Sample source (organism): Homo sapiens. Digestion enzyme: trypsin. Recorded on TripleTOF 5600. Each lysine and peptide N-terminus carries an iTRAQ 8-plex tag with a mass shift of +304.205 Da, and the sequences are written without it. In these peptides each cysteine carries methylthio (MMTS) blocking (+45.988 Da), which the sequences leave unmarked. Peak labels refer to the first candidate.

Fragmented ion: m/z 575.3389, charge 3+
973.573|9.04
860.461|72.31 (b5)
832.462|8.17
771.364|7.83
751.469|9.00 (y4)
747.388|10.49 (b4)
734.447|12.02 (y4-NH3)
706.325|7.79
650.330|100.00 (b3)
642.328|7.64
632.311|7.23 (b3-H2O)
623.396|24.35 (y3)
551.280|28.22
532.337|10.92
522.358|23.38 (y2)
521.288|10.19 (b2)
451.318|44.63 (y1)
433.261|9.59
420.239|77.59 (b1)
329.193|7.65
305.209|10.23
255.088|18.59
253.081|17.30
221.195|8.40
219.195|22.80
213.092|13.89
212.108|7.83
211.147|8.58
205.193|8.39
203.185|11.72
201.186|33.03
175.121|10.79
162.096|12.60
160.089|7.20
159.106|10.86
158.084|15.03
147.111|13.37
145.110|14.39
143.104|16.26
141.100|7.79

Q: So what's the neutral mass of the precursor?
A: Result 1722.995 Da; calc: (m/z − 1.00728) × 3.

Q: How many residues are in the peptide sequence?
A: 10 residues long.

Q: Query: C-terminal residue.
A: Lysine, K.

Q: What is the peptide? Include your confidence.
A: DTEPLIQTAK
Probability: 99%
Could also be: -

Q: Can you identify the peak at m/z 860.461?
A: Identity of m/z 860.461: b5 - the first 5 residues (DTEPL), charge 1+.

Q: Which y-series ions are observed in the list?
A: y1, y2, y3 and y4.

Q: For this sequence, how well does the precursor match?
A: The calculated m/z is 575.3399, so the error is -1.7 ppm.